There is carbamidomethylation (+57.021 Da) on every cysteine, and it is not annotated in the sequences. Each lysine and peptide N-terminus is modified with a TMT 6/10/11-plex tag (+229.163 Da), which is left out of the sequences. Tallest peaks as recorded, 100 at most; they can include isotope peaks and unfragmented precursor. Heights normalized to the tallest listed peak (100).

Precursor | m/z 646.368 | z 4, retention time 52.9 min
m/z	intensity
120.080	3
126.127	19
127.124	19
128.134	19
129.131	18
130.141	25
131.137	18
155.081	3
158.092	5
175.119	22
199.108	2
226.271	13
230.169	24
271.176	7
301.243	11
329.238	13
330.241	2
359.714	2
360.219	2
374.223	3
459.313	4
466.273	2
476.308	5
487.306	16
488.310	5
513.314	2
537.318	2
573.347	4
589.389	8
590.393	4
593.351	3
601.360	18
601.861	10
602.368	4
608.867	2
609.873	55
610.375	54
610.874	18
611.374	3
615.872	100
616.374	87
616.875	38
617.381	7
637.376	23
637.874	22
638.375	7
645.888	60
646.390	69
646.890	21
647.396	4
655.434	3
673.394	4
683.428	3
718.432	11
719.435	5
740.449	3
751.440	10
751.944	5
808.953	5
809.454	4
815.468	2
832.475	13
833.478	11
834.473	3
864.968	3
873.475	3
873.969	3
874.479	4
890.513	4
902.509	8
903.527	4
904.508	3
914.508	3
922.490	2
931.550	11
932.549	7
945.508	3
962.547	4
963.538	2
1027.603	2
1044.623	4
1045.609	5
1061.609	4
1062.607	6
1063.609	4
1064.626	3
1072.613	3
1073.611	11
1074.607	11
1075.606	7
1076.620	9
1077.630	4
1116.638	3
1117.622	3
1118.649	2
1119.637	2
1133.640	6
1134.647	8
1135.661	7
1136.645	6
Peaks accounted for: 175.119 y1 +R; 673.394 y9++; 751.440 y11++ +GV; 808.953 y12++ +N[+0.9840]; 873.475 y13++ +E; 374.223 b2 +SG; 487.306 b3 +L; 683.428 b5 +PV; 740.449 b6 +G; 962.547 b15++; 158.092 y1-NH3; 271.176 y2-NH3; 864.968 y13-NH3++; 459.313 a3; 655.434 a5; 230.169 intact tag; 126.127 tag reporter; 127.124 tag reporter; 128.134 tag reporter; 129.131 tag reporter; 130.141 tag reporter; 131.137 tag reporter; 488.310 b3 iso1; 751.944 y11++ iso1; 809.454 y12++ iso1; 873.969 y13++ iso1; 874.479 y13++ iso2
First choice: SGLPVGPEN[+0.9840]GVELSKEELIR, secure, 99%
Elemental formula: C108[13C]8H194N26[15N]2O37; Matched intensity: 22%; Taxon: Homo sapiens

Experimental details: Material from Homo sapiens was analysed. Recorded for this sample: strain: SaOS-2; material: osteosarcoma cells; tmt mix: MST4 overexpression and empty vector control, three replicates each. Protease for the digest: trypsin. Which instrument and fragmentation? Orbitrap Fusion and HCD.